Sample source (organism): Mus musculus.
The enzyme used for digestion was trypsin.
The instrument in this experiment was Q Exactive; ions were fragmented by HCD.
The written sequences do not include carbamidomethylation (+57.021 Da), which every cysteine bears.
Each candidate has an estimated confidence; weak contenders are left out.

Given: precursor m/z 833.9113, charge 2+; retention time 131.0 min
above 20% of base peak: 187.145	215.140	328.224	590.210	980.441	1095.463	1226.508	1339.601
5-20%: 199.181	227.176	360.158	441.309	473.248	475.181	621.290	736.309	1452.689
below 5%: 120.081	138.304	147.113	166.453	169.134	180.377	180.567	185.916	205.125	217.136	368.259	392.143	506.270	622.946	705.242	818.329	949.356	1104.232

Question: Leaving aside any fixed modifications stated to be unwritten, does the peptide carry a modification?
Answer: Modifications to report: none.

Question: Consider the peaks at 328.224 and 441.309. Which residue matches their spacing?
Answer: The gap comes to 113.085. The residue that fits is leucine or isoleucine (L/I), residue mass 113.084.

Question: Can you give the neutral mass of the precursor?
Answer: That works out to 1665.808 Da: (m/z − 1.00728) × 2.

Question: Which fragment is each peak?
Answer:
* 147.113 = y1 +K
* 506.270 = y4 +DLM
* 621.290 = y5 +D
* 736.309 = y6 +D
* 980.441 = y8 +PF
* 1095.463 = y9 +D
* 1226.508 = y10 +M
* 1339.601 = y11 +L
* 1452.689 = y12 +I
* 215.140 = b2 +TI
* 328.224 = b3 +I
* 441.309 = b4 +L
* 187.145 = a2
* 199.181 = internal II-28
* 227.176 = internal II
* 360.158 = internal LMD
* 475.181 = internal DPFD
* 590.210 = internal PFDDD
* 120.081 = Imm-F

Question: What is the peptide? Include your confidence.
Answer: TIILMDPFDDDLMK - near certain, 99%

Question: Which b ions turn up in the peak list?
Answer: b2, b3 and b4.